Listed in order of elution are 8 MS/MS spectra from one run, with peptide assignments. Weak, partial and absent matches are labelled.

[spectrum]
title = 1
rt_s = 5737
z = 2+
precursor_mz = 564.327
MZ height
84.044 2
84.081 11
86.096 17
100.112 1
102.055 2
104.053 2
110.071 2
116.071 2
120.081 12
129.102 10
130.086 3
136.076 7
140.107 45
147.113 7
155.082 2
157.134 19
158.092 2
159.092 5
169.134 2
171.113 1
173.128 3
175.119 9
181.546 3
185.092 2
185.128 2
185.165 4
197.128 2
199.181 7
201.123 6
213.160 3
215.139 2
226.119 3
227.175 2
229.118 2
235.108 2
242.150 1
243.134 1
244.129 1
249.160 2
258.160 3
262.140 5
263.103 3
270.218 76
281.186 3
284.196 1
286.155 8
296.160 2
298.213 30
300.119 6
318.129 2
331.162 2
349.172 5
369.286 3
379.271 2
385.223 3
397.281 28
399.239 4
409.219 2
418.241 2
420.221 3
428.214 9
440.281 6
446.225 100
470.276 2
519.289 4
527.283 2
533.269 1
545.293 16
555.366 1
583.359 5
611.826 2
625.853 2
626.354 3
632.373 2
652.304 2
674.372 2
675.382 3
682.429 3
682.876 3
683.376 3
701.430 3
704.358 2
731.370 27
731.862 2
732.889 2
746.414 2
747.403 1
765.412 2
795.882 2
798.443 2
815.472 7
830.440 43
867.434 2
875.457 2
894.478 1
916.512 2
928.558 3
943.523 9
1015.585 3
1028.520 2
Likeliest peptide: K[Propionyl]LVWVPSDK - fairly confident, 90%
Assignments: {"147.113": "y1 +K", "262.140": "y2 +D", "349.172": "y3 +S", "446.225": "y4 +P", "545.293": "y5 +V", "731.370": "y6 +W", "830.440": "y7 +V", "943.523": "y8 +L", "298.213": "b2 +K[Propionyl]L", "397.281": "b3 +V", "583.359": "b4 +W", "682.429": "b5 +V", "129.102": "y1-18", "130.086": "y1-17", "244.129": "y2-18", "331.162": "y3-18", "428.214": "y4-18", "527.283": "y5-18", "281.186": "b2-17", "379.271": "b3-18", "157.134": "a1", "270.218": "a2", "369.286": "a3", "555.366": "a4", "169.134": "internal VP-28", "185.092": "internal PS", "185.165": "internal LV-28", "197.128": "internal VP", "213.160": "internal LV", "258.160": "internal VW-28", "286.155": "internal VW", "300.119": "internal PSD", "385.223": "internal VWV", "399.239": "internal LVW", "84.081": "imm K-17", "86.096": "imm L/I", "159.092": "imm W"}

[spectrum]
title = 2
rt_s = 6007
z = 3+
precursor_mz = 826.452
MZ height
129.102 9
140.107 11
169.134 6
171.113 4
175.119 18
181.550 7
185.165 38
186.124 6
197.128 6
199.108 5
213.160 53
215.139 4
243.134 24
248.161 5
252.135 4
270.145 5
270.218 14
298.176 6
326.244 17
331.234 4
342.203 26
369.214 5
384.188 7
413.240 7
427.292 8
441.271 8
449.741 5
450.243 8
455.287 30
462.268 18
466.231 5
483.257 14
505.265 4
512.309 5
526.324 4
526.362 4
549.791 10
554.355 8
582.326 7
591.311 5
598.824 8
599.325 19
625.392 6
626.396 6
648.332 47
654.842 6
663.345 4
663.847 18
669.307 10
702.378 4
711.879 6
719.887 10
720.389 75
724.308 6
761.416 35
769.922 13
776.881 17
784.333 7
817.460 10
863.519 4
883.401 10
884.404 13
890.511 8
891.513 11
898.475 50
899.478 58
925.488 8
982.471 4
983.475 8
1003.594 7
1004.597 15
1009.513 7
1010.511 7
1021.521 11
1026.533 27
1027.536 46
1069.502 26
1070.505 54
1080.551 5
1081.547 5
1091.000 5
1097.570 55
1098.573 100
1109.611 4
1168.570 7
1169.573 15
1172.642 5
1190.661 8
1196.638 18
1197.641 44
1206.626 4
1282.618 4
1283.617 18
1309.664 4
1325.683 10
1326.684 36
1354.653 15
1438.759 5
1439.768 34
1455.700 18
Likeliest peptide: unidentified

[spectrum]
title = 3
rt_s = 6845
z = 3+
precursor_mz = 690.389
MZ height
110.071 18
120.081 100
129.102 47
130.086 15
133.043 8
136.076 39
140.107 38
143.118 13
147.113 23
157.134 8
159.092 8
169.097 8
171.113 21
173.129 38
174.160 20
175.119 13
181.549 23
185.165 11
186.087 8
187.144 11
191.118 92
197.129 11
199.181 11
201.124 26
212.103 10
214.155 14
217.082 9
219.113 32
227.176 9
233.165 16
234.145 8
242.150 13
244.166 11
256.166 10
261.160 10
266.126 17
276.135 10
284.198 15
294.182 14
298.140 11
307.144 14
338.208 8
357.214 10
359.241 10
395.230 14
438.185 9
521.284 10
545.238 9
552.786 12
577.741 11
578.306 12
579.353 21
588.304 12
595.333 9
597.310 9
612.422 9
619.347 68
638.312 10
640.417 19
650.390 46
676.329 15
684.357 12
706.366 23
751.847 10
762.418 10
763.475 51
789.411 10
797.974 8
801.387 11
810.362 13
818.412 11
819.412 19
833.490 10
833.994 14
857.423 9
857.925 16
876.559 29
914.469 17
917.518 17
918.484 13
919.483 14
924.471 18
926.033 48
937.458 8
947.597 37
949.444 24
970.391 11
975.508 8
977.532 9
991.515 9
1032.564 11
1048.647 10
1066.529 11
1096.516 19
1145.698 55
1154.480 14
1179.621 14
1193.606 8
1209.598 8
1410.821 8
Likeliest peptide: AFGQAK[Propionyl]HQPTAIIAK[Propionyl]TFK - fairly confident, 90%
Assignments: {"147.113": "y1 +K", "294.182": "y2 +F", "395.230": "y3 +T", "579.353": "y4 +K[Propionyl]", "650.390": "y5 +A", "763.475": "y6 +I", "876.559": "y7 +I", "947.597": "y8 +A", "1048.647": "y9 +T", "1145.698": "y10 +P", "1410.821": "y12 +HQ", "797.974": "y13(2+) +K[Propionyl]", "833.490": "y14(2+) +A", "926.033": "y16(2+) +GQ", "219.113": "b2 +AF", "276.135": "b3 +G", "924.471": "b8", "1193.606": "b11 +PTA", "597.310": "b11(2+)", "129.102": "y1-18", "130.086": "y1-17", "917.518": "y16-17(2+)", "552.786": "b10-18(2+)", "588.304": "b11-18(2+)", "191.118": "a2", "357.214": "internal AK[Propionyl]T", "521.284": "internal QAK[Propionyl]H", "110.071": "imm H", "120.081": "imm F", "833.994": "y14(2+)+i"}

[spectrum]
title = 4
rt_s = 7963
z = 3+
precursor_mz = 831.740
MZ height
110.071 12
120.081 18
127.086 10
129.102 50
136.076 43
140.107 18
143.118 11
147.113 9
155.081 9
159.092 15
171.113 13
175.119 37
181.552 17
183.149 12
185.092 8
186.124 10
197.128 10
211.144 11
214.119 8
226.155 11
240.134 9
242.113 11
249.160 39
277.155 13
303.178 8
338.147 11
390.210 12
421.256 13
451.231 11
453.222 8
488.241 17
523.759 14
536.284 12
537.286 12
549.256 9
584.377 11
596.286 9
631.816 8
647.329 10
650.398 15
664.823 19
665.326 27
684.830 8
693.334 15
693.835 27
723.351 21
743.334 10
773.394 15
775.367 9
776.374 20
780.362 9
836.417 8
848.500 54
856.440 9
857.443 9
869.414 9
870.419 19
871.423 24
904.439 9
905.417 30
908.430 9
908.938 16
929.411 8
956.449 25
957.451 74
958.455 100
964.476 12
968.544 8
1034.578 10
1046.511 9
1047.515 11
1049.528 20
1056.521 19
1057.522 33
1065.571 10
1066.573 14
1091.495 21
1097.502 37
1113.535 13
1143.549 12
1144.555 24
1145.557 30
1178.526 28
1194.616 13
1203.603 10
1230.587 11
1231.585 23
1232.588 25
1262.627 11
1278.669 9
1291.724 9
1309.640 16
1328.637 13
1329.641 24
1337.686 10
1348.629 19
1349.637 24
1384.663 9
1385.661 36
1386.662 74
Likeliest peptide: EAHLPPGAMAAVGLSWEEC[Carbamidomethyl]K[Propionyl]QR - fairly confident, 90%
Assignments: {"175.119": "y1 +R", "303.178": "y2 +Q", "647.329": "y4 +C[Carbamidomethyl]K[Propionyl]", "776.374": "y5 +E", "905.417": "y6 +E", "1091.495": "y7 +W", "1178.526": "y8 +S", "1348.629": "y10 +GL", "338.147": "b3 +EAH", "451.231": "b4 +L", "773.394": "b8", "904.439": "b9 +M", "488.241": "b10(2+) +A", "1046.511": "b11 +A", "523.759": "b11(2+)", "110.071": "imm H", "159.092": "imm W", "1047.515": "b11+i", "1349.637": "y10+i"}

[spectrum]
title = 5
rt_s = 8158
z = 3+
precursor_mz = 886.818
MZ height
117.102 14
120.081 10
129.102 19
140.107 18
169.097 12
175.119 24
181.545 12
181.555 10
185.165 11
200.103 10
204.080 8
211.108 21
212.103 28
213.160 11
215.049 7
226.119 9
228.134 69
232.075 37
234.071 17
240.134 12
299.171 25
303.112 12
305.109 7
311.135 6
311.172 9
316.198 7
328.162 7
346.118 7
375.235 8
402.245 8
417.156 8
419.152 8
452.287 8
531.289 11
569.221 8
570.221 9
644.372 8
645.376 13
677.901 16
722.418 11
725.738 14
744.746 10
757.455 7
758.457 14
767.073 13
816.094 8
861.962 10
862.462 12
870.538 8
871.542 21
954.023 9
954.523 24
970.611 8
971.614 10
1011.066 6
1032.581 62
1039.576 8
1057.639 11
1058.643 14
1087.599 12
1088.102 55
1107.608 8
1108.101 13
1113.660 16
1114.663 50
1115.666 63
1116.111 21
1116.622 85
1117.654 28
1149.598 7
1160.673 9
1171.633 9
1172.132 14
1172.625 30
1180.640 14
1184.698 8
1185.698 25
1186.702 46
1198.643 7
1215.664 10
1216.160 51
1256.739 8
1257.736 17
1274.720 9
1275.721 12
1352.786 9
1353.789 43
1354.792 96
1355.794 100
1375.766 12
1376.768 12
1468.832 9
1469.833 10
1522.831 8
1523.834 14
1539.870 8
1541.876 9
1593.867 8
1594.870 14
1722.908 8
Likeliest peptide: VQAQGPGLK[Carbamidomethyl]EAFTNKPNVFTVVTR - fairly confident, 90%
Assignments: {"175.119": "y1 +R", "375.235": "y3 +VT", "722.418": "y6 +FTV", "1032.581": "y9 +PNV", "1160.673": "y10 +K", "1274.720": "y11 +N", "1375.766": "y12 +T", "1522.831": "y13 +F", "1593.867": "y14 +A", "1722.908": "y15 +E", "861.962": "y15(2+)", "954.523": "y16(2+) +K[Carbamidomethyl]", "1011.066": "y17(2+) +L", "1039.576": "y18(2+) +G", "1088.102": "y19(2+) +P", "1116.622": "y20(2+) +G", "1180.640": "y21(2+) +Q", "1216.160": "y22(2+) +A", "228.134": "b2 +VQ", "299.171": "b3 +A", "862.462": "b16(2+)", "402.245": "y7-18(2+)", "1107.608": "y20-18(2+)", "1108.101": "y20-17(2+)", "1171.633": "y21-18(2+)", "1172.132": "y21-17(2+)", "211.108": "b2-17", "212.103": "internal GPG", "311.172": "internal PNV", "328.162": "internal QAQ", "120.081": "imm F", "1172.625": "y21-17(2+)+i", "1275.721": "y11+i", "1376.768": "y12+i", "1523.834": "y13+i", "1594.870": "y14+i"}

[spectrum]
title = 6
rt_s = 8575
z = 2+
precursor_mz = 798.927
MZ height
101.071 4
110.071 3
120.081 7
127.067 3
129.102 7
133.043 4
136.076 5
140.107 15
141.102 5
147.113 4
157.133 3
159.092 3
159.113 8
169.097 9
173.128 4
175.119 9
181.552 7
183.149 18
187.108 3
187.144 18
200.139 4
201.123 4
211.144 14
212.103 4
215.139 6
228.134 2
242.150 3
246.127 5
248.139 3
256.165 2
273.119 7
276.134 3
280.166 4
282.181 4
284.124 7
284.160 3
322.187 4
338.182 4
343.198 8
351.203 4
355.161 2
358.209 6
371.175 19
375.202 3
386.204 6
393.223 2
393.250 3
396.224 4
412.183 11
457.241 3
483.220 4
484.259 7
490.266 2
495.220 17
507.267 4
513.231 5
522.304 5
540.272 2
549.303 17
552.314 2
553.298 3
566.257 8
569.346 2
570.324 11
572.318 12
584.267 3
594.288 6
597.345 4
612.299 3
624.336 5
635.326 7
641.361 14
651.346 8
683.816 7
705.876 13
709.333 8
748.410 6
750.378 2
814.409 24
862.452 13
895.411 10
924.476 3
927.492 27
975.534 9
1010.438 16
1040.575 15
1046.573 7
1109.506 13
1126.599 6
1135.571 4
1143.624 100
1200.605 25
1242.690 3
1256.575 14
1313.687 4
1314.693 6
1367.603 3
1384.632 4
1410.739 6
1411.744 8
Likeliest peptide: SVPLC[Carbamidomethyl]ILYEK[Propionyl]YR - fairly confident, 90%
Assignments: {"175.119": "y1 +R", "338.182": "y2 +Y", "522.304": "y3 +K[Propionyl]", "651.346": "y4 +E", "814.409": "y5 +Y", "927.492": "y6 +L", "1040.575": "y7 +I", "1200.605": "y8 +C[Carbamidomethyl]", "1313.687": "y9 +L", "1410.739": "y10 +P", "705.876": "y10(2+)", "187.108": "b2 +SV", "284.160": "b3 +P", "169.097": "b2-18", "159.113": "a2", "256.165": "a3", "371.175": "internal PLC[Carbamidomethyl]", "484.259": "internal PLC[Carbamidomethyl]I", "597.345": "internal PLC[Carbamidomethyl]IL", "133.043": "imm C(cam)", "136.076": "imm Y", "1314.693": "y9+i", "1411.744": "y10+i"}

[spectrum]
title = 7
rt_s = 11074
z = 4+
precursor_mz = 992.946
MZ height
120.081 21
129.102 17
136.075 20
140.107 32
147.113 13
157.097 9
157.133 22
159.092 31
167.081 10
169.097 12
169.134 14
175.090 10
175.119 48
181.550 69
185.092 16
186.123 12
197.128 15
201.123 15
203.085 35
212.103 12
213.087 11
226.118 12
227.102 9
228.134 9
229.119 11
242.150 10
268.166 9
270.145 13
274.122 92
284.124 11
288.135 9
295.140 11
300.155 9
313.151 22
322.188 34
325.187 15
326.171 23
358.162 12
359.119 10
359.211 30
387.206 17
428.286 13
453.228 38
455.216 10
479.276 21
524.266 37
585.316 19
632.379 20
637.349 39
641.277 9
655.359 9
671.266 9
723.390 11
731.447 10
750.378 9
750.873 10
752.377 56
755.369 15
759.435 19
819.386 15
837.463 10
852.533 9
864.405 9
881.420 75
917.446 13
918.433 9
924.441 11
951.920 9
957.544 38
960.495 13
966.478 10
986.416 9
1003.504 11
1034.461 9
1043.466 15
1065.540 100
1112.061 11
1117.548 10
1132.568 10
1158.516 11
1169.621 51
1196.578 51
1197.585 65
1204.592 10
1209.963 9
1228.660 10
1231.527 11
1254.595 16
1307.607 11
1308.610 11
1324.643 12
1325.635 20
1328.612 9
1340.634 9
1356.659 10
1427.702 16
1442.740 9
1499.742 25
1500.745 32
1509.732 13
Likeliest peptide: MAAISESNIN[Deamidated]LC[Carbamidomethyl]GSHC[Carbamidomethyl]GVSIGEDGPSQMALEDLAMFR - tentative, 45%; alternatively MAAISESN[Deamidated]INLC[Carbamidomethyl]GSHC[Carbamidomethyl]GVSIGEDGPSQMALEDLAMFR - doubtful, 25%; alternatively MAAISESNINLC[Carbamidomethyl]GSHC[Carbamidomethyl]GVSIGEDGPSQ[Deamidated]MALEDLAMFR - doubtful, 10%; alternatively another sequence or form - doubtful, 20%
The site of the modification is ambiguous.
Assignments (first sequence): {"175.119": "y1 +R", "322.188": "y2 +F", "453.228": "y3 +M", "524.266": "y4 +A", "637.349": "y5 +L", "752.377": "y6 +D", "881.420": "y7 +E", "1065.540": "y9 +AL", "1196.578": "y10 +M", "1324.643": "y11 +Q", "203.085": "b2 +MA", "274.122": "b3 +A", "387.206": "b4 +I", "917.446": "b9", "951.920": "b18(2+)", "1307.607": "y11-17", "986.416": "b19-18(2+)", "1043.466": "b20-17(2+)", "175.090": "a2", "359.211": "a4", "295.140": "internal PSQ-18", "300.155": "internal IGE", "313.151": "internal PSQ", "358.162": "internal LED", "359.119": "internal GEDG", "120.081": "imm F", "1197.585": "y10+i", "1308.610": "y11-17+i"}

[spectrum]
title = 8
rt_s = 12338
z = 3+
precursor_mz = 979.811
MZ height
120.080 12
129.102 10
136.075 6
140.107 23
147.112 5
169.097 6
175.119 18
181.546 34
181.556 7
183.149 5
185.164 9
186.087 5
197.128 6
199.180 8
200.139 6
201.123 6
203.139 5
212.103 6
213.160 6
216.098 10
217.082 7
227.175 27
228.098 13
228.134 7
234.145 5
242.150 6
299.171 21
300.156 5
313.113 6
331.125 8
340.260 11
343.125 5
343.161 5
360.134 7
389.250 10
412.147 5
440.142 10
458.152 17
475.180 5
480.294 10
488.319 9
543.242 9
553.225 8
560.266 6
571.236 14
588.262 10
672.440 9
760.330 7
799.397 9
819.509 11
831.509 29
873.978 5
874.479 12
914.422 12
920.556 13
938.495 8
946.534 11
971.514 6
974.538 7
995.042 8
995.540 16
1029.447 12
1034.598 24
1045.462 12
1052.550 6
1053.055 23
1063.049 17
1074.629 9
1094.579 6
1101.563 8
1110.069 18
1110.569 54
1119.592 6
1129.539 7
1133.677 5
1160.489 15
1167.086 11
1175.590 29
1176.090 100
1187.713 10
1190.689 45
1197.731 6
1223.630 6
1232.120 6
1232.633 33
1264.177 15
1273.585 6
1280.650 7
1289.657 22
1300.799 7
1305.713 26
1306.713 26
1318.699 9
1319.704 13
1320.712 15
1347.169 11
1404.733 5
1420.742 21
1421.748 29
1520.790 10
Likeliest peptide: GSTDNLMDDIERAVDDGVNTFK[Propionyl]VLTR - fairly confident, 90%
Assignments: {"175.119": "y1 +R", "389.250": "y3 +LT", "488.319": "y4 +V", "672.440": "y5 +K[Propionyl]", "819.509": "y6 +F", "920.556": "y7 +T", "1034.598": "y8 +N", "1133.677": "y9 +V", "1190.689": "y10 +G", "1305.713": "y11 +D", "1420.742": "y12 +D", "873.978": "y15(2+) +RAV", "938.495": "y16(2+) +E", "995.042": "y17(2+) +I", "1052.550": "y18(2+) +D", "1110.069": "y19(2+) +D", "1175.590": "y20(2+) +M", "1232.120": "y21(2+) +L", "475.180": "b5", "588.262": "b6 +L", "1101.563": "y19-17(2+)", "1280.650": "y22-17(2+)", "228.098": "b3-18", "343.125": "b4-18", "458.152": "b5-17", "571.236": "b6-17", "560.266": "a6", "313.113": "internal TDN-18", "331.125": "internal TDN", "343.161": "internal DNL", "120.080": "imm F", "995.540": "y17(2+)+i", "1306.713": "y11+i", "1421.748": "y12+i"}

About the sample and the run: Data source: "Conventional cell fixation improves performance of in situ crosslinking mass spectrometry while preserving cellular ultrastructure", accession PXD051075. Organisms in this study: Escherichia coli and Homo sapiens. The study tests whether pre-fixing cells with 4% formaldehyde, optionally followed by Triton X-100 permeabilization, preserves cell structure and improves in situ protein labeling and crosslinking for crosslinking mass spectrometry. These runs are monovalent NHS-ester labeling experiments in A549 lung carcinoma cells, comparing live cells with formaldehyde-fixed and fixed plus permeabilized cells, to measure the percent of the proteome labeled. Sample conditions: strain: A549; material: cells; treatment: no fixation; dose: 1 mM labeling reagent; time: 30 min labeling; medium: Ham's F-12K with 10% FBS. The peptides come from proteins digested with trypsin. Mass spectrometer Orbitrap Eclipse, fragmentation HCD.